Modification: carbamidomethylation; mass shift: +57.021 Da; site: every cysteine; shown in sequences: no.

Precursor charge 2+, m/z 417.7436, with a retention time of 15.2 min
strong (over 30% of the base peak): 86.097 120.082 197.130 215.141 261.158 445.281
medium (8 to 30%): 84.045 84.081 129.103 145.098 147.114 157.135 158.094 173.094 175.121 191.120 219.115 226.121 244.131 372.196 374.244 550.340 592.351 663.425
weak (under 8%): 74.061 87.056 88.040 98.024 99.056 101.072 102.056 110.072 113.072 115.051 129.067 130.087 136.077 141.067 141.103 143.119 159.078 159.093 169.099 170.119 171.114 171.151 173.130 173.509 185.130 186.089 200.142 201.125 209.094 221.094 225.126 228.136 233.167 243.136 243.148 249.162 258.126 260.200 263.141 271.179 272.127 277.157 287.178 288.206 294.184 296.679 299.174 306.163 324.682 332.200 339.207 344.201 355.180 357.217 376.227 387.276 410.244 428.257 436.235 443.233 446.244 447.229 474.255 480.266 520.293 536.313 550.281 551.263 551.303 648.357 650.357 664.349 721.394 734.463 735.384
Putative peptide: ELFAINK, probability 99%
Error: +9.5 ppm; Bond coverage: 5 of 6; Protein's organism: Saccharomyces cerevisiae; Stretches of unproven order: E1-L2
Ions assigned:
* 84.045 = imm E-18
* 84.081 = imm K-17
* 86.097 = imm L/I
* 87.056 = imm N
* 102.056 = a1
* 120.082 = imm F
* 129.103 = y1-18
* 130.087 = y1-17
* 147.114 = y1
* 157.135 = AI-28 internal
* 185.130 = AI internal
* 191.120 = FA-28 internal
* 200.142 = IN-28 internal
* 215.141 = a2
* 219.115 = FA internal
* 225.126 = b2-18
* 228.136 = IN internal
* 243.136 = b2
* 243.148 = y2-18
* 244.131 = y2-17
* 261.158 = y2
* 296.679 = y5^2
* 299.174 = AIN internal
* 332.200 = LFA internal
* 357.217 = y3-17
* 372.196 = b3-18
* 374.244 = y3
* 428.257 = y4-17
* 443.233 = b4-18
* 445.281 = y4
* 446.244 = FAIN internal
* 592.351 = y5

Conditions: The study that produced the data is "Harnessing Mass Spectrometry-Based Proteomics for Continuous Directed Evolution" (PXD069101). The sample was prepared from Saccharomyces cerevisiae. Recorded for this sample: method: nano C18 LC, Orbitrap Fusion DDA, label-free. Proteins were digested with trypsin. Precursors were fragmented using HCD.